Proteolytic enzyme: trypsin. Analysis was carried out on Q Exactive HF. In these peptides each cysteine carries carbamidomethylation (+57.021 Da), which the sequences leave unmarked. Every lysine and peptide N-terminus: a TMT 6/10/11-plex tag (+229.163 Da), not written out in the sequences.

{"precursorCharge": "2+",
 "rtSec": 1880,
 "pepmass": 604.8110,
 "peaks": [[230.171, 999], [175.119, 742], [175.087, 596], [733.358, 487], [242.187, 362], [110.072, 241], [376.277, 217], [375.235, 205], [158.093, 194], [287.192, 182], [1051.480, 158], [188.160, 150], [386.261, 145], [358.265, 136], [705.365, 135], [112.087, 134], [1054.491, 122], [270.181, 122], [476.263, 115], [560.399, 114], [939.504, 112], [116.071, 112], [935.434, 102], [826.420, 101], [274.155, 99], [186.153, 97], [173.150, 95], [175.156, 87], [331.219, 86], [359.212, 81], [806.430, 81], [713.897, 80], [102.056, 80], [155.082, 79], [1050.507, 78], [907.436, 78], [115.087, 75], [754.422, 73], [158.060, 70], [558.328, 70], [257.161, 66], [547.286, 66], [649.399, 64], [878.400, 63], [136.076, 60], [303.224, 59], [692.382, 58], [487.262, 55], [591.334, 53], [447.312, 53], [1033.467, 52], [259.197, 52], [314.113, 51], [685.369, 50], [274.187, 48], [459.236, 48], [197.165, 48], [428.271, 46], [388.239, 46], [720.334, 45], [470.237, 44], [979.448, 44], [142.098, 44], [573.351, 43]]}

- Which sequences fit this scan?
  TGTDEW(+15.99)VR (fairly confident, 90%)

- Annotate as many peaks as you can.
  m/z 175.119: y1
m/z 274.187: y2
m/z 476.263: y3
m/z 720.334: y5
m/z 878.400: y7
m/z 331.219: b1
m/z 388.239: b2
m/z 733.358: b5
m/z 935.434: b6
m/z 158.093: y1-17
m/z 257.161: y2-17
m/z 459.236: y3-17
m/z 303.224: a1
m/z 705.365: a5
m/z 907.436: a6
m/z 102.056: immonium E
m/z 112.087: immonium R-17
m/z 230.171: intact tag